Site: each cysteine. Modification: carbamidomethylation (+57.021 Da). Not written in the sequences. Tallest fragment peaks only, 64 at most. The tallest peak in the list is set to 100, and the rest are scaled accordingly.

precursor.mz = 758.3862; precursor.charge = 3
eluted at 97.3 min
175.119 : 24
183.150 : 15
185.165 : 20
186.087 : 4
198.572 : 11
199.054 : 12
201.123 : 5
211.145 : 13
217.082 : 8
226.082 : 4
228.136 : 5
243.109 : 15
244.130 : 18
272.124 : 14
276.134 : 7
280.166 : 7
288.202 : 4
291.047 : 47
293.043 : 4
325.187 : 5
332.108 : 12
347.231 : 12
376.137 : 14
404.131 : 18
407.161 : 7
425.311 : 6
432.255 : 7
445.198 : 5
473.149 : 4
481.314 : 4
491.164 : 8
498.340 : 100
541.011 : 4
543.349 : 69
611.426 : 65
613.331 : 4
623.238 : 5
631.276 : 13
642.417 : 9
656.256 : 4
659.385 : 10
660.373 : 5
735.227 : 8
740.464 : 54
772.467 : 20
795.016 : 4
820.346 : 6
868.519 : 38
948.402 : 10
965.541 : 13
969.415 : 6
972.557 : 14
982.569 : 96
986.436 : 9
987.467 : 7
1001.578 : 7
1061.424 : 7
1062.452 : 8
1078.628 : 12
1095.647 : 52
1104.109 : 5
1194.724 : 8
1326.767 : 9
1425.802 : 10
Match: DGVSEGQFQMVINQELPLIR (very likely)
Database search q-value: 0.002
Source protein: Piwi domain-containing protein (SMACR_03832, A0A8S8ZHQ1)
Protein positions: 874-893
Species: Sordaria macrospora
Precursor neutral mass: 2272.137 Da
Peak annotations: [(175.119, "y1"), (288.202, "y2"), (498.340, "y4"), (611.426, "y5"), (740.464, "y6"), (868.519, "y7"), (982.569, "y8"), (1095.647, "y9"), (1194.724, "y10"), (272.124, "b3"), (820.346, "b8"), (948.402, "b9"), (481.314, "y4-17"), (965.541, "y8-17"), (1078.628, "y9-17"), (656.256, "b7-17"), (1061.424, "b10-18"), (244.130, "a3"), (183.150, "LP-28 internal"), (186.087, "GQ internal"), (211.145, "LP internal"), (217.082, "SE internal"), (228.136, "IN internal"), (243.109, "NQ internal"), (276.134, "QF internal")]

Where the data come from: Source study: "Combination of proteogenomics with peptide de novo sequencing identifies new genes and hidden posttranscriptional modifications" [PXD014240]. In terms of species, the sample is from Sordaria macrospora. Sample conditions: strain: R19027 (wild type); genotype: wild type; genome: PRJNA391581; material: mycelium; time: 7 days; medium: BMM liquid medium; method: trypsin digestion, pH 8. Peptides were generated by digestion with trypsin.